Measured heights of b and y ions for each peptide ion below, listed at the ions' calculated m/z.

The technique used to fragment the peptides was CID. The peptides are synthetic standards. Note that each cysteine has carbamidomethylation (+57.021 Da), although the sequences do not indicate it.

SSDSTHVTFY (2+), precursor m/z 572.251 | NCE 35
175.071 ... 200 b2
182.081 ... 3301 y1
290.098 ... 300 b3
329.150 ... 5698 y2
377.130 ... 200 b4
408.180 ... 300 b8++
430.197 ... 700 y3
478.178 ... 100 b5
481.714 ... 2500 b9++
485.219 ... 300 y8++
528.735 ... 200 y9++
529.266 ... 600 y4
615.237 ... 800 b6
666.325 ... 400 y5
714.305 ... 2400 b7
767.372 ... 300 y6
815.353 ... 7598 b8
854.404 ... 700 y7
962.421 ... 10000 b9
969.431 ... 1700 y8

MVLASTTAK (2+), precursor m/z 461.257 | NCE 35
231.116 ... 3601 b2
344.200 ... 1000 b3
346.203 ... 400 y7++
415.237 ... 400 b4
420.245 ... 200 y4
507.277 ... 1100 y5
578.314 ... 2200 y6
691.398 ... 10000 y7
704.365 ... 1100 b7
775.402 ... 100 b8
790.467 ... 600 y8

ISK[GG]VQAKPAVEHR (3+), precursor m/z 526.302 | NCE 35
175.119 ... 300 y1
201.123 ... 500 b2
312.178 ... 1801 y2
354.693 ... 2500 y6++
418.741 ... 800 y7++
435.264 ... 1700 b7++
441.220 ... 700 y3
443.261 ... 700 b3
454.259 ... 900 y8++
483.790 ... 200 b8++
518.288 ... 800 y9++
519.309 ... 100 b9++
540.289 ... 800 y4
542.330 ... 600 b4
567.823 ... 2900 y10++
568.843 ... 1600 b10++
611.326 ... 700 y5
633.364 ... 1000 b11++
670.388 ... 600 b5
688.891 ... 4299 y11++
701.894 ... 500 b12++
708.379 ... 5498 y6
732.408 ... 10000 y12++
741.425 ... 1300 b6
836.474 ... 100 y7
869.520 ... 500 b7
907.511 ... 100 y8

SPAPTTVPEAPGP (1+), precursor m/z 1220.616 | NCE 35
341.182 ... 100 y4
567.277 ... 5200 y6
654.346 ... 2400 b7
666.346 ... 500 y7
751.398 ... 300 b8
767.393 ... 300 y8
880.441 ... 800 b9
951.478 ... 10000 b10
965.494 ... 1400 y10
1036.531 ... 1200 y11
1048.531 ... 300 b11
1105.552 ... 1100 b12